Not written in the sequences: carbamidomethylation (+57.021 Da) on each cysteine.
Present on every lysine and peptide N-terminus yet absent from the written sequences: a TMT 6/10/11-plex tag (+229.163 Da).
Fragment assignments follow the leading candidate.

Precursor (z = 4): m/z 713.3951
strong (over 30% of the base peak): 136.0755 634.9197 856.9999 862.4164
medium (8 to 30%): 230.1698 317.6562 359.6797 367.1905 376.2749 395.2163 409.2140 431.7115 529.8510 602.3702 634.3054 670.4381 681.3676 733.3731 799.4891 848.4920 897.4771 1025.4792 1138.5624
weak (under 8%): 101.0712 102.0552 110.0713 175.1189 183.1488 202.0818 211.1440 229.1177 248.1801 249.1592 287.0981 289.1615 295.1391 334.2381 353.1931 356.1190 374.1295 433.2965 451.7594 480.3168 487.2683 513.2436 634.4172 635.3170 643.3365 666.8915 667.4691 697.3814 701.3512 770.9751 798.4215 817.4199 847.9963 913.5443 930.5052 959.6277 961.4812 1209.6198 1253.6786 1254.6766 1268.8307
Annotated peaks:
mz,ion
101.0712,imm(Q)
102.0552,imm(E)
136.0755,imm(Y)
183.1488,int. PI-28
202.0818,int. NS
211.1440,int. PI
229.1177,int. VE
230.1698,tag ion
287.0981,int. N[Deamidated]GN
374.1295,int. N[Deamidated]GNS
376.2749,y1
480.3168,y4^2+
487.2683,b2
529.8510,y5^2+
602.3702,y3
634.3054,b3
634.9197,y7^2+
667.4691,int. PIVK
670.4381,y8^2+
733.3731,b4
770.9751,y10^2+
798.4215,b5-64
799.4891,y11^2+
847.9963,y12-18^2+
848.4920,y12-17^2+
856.9999,y12^2+
862.4164,b5
913.5443,y13^2+
959.6277,y4
961.4812,b6-64
1025.4792,b6
1138.5624,b7
1268.8307,y7
Call: EQM[Oxidation]VEYLN[Deamidated]GNSAPIVKPEK
ID confidence: 0.98
Molecular formula: C118[13C]12H211N26[15N]3O39S
Calculated mass: 2849.5453 Da
Intensity explained: 68%
Bonds covered: 14 of 18
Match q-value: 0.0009
Neutral mass: 2849.551 Da

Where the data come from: The sample is from Oceanidesulfovibrio marinus. Sample conditions: run type: fraction series; strain: CS1; material: cells. Digested with trypsin. Which instrument and fragmentation? Q Exactive Plus and HCD.